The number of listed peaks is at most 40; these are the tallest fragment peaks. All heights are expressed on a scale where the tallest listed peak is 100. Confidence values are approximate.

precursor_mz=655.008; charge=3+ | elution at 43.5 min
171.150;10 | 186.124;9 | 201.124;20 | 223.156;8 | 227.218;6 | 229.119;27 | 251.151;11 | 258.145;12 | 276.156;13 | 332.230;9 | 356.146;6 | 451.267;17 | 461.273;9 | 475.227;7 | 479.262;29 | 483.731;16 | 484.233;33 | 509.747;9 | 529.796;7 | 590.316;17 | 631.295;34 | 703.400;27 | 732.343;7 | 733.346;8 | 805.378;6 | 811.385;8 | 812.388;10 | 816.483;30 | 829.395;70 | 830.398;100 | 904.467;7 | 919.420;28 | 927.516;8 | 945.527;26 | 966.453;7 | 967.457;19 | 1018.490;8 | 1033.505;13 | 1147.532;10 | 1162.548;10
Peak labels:
ion	m/z
y7	816.483
b8	919.420
y6	703.400
y8	945.527
y5	590.316
b10	1147.532
y4	461.273
y3	332.230
b9^2	509.747
b9	1018.490
y8-H2O	927.516
b7	805.378
Assignment: KLEEM[Oxidation]TGNVELLEEGKK - 0.99
Molecular formula: C83H143N21O31S
Theoretical neutral mass: 1961.9980 Da
Share of listed intensity explained: 26%
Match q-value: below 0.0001
Source protein: Myosin-11a isoform X1 (myh11a, A0A8M9QFE6)
Location: 1386-1402
Protein's organism: Danio rerio
Neutral mass: 1962.002 Da
Residues whose order the peaks leave open: K1-G7, G15-K17

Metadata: The sample was sourced from Danio rerio. The proteins were cleaved with trypsin. Fragmentation: HCD.